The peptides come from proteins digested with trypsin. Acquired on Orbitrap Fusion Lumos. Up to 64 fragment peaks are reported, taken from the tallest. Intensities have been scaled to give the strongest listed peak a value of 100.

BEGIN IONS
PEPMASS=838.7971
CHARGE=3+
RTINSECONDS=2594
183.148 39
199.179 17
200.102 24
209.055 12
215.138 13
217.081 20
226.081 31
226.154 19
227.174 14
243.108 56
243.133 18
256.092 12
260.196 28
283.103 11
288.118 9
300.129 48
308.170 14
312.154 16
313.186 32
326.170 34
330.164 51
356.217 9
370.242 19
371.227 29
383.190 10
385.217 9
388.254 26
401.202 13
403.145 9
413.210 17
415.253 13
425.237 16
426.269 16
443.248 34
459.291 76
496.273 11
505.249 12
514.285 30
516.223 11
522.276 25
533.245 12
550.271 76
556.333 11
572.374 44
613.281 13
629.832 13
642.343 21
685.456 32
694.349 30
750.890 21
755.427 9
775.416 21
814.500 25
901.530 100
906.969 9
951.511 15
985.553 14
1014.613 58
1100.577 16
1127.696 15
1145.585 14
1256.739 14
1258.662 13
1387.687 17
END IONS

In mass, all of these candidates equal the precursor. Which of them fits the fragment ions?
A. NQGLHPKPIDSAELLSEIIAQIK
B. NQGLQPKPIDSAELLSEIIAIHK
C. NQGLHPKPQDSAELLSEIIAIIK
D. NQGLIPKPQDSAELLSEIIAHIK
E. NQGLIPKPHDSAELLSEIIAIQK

Candidate A: NQGLHPKPIDSAELLSEIIAQIK. b and y ion matches: 21 for A, 3 for B, 6 for C, 4 for D and 19 for E.

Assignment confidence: almost certain, 99%
Fragment assignments:
260.20  y2+ +IK
388.25  y3+ +Q
459.29  y4+ +A
572.37  y5+ +I
685.46  y6+ +I
814.50  y7+ +E
901.53  y8+ +S
1014.61  y9+ +L
1127.70  y10+ +L
1256.74  y11+ +E
243.11  b2+ +NQ
300.13  b3+ +G
413.21  b4+ +L
550.27  b5+ +H
775.42  b7+ +PK
985.55  b9+ +PI
1100.58  b10+ +D
629.83  b12++ +SA
1387.69  b13+ +E
694.35  b13++
750.89  b14++ +L
370.24  y3-H2O+
371.23  y3-NH3+
226.08  b2-NH3+
283.10  b3-NH3+
533.25  b5-NH3+
385.22  a4+
522.28  a5+
199.18  int. LL-CO
200.10  int. AQ
215.14  int. EL-CO
217.08  int. SE
226.15  int. PK
227.17  int. LL
243.13  int. EL
288.12  int. SAE
308.17  int. GLH
312.15  int. LSE-H2O
313.19  int. IAQ
326.17  int. PID
330.16  int. LSE
356.22  int. ELL
401.20  int. SAEL
403.15  int. DSAE
426.27  int. IIAQ
443.25  int. ELLS
613.28  int. PIDSAE